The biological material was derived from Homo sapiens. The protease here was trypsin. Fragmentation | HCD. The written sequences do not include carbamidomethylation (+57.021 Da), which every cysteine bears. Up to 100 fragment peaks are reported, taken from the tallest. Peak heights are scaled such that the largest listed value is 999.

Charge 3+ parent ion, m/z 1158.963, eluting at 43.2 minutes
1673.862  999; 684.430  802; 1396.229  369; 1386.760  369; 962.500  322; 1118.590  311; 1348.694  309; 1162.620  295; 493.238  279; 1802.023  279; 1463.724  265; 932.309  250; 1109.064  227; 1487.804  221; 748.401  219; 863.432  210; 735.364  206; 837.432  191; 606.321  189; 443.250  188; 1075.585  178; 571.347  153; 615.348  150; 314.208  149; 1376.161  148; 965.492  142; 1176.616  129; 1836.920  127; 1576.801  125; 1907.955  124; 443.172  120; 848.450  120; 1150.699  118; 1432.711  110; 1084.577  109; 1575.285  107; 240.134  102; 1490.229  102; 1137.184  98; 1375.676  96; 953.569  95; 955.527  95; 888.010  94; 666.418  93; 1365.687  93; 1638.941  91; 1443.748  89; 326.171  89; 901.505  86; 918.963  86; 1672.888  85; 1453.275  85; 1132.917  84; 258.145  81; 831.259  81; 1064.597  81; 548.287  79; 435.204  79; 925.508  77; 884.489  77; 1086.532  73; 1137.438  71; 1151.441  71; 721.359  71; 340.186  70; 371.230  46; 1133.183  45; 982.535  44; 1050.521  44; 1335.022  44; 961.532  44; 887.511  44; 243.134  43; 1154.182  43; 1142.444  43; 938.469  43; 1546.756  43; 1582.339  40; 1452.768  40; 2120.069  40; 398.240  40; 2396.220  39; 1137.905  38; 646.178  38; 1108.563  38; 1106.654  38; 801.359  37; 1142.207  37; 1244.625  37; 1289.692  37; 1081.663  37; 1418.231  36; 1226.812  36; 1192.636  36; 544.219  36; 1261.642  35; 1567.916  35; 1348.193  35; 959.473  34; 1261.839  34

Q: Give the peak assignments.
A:
y3	435.20
y4	548.29
y6	748.40
y7	863.43
y8	962.50
y9	1075.59
y10	1162.62
y11	1348.69
y12	1463.72
y13	1576.80
y14	1673.86
y14²⁺	837.43
y15	1836.92
y15²⁺	918.96
y16	1907.96
y21²⁺	1261.64
y24²⁺	1396.23
y25²⁺	1452.77
b3	314.21
b4	443.25
b5	571.35
b6	684.43
b9	953.57
b10	1081.66
b14	1567.92
b15	1638.94
b16	1802.02
b16²⁺	901.51
y25-H2O²⁺	1443.75
b6-H2O	666.42
int EK-H2O	240.13
int IE	243.13
int EK	258.15
int PLD	326.17
int PEL	340.19
int IEK	371.23
int PTAK	398.24
int PELFAY	721.36
y25²⁺ M+1	1453.28

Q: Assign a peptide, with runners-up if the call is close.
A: SLIEKIPTAKPELFAYPLDWSIVDSILMER
Assignment confidence: firm

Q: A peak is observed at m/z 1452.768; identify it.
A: What appears at m/z 1452.768 is y25²⁺, namely the last 25 residues (IPTAKPELFAYPLDWSIVDSILMER), charge 2+.